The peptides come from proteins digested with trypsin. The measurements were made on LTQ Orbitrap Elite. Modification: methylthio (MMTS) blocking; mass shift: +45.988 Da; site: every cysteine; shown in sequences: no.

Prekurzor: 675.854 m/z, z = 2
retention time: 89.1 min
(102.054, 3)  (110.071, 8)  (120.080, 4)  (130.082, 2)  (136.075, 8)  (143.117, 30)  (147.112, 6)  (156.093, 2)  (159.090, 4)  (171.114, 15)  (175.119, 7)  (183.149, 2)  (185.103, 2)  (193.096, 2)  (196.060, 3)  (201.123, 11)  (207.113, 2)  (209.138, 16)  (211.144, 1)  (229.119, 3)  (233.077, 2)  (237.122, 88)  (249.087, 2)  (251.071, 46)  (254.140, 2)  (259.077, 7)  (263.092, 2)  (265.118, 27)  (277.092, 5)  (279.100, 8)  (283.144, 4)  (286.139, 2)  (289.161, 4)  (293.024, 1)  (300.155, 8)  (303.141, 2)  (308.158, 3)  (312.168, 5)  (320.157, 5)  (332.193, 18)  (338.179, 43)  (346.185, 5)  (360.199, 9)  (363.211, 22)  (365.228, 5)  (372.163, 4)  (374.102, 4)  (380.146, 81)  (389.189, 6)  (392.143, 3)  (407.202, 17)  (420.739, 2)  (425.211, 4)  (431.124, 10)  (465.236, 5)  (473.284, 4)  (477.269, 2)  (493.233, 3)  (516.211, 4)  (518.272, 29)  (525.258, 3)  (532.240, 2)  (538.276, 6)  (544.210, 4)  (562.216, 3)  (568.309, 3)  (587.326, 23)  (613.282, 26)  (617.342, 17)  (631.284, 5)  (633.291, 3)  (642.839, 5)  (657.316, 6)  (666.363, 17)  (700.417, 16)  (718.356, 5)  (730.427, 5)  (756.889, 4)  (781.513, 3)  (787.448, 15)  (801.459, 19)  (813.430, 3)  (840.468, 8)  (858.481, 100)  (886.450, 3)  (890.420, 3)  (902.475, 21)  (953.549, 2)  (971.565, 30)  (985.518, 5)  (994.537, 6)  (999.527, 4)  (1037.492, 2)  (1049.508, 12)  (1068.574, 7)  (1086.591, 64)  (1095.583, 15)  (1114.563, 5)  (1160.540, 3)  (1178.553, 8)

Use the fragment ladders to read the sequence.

The precursor ion at m/z 675.854 carries charge 2+, so its neutral mass is 1349.693 Da.

From the C-terminus, the y series, with water plus one proton (19.018) as its origin:
y1 175.119: +156.101 = R
y2 289.161: +114.042 = N
y3 360.199: +71.038 = A
y4 473.284: +113.085 = L/I
y5 587.326: +114.042 = N
y6 700.417: +113.091 = L/I
y7 801.459: +101.042 = T
y8 858.481: +57.022 = G
y9 971.565: +113.084 = L/I
y10 1086.591: +115.026 = D
Difference between MH+ and the last y ion: 264.11 = possibly T + Y

Reading from the N-terminal end, the b series starts at a proton (1.007):
b2 265.118: +264.111 = possibly T + Y
b3 380.146: +115.028 = D
b4 493.233: +113.087 = L/I

From these steps alone: [264.111 Da]DLGTLNLANR. Leu and Ile weigh the same, so both are written L.

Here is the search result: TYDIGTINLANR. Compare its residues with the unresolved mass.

- TY: calculated 264.111, observed 264.111
Whole peptide: calculated 1349.694 Da, measured 1349.693.

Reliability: confident, 99%
Explained peaks:
136.075  imm(Y)
143.117  IG-CO internal
171.114  IG internal
175.119  y1
201.123  DI-CO internal
229.119  DI internal
237.122  a2
265.118  b2
279.100  YD internal
286.139  DIG internal
289.161  y2
360.199  y3
380.146  b3
420.739  y8-H2O 2+
465.236  a4
473.284  y4
493.233  b4
532.240  b5-H2O
587.326  y5
633.291  b6-H2O
700.417  y6
801.459  y7
840.468  y8-H2O
858.481  y8
953.549  y9-H2O
971.565  y9
1068.574  y10-H2O
1086.591  y10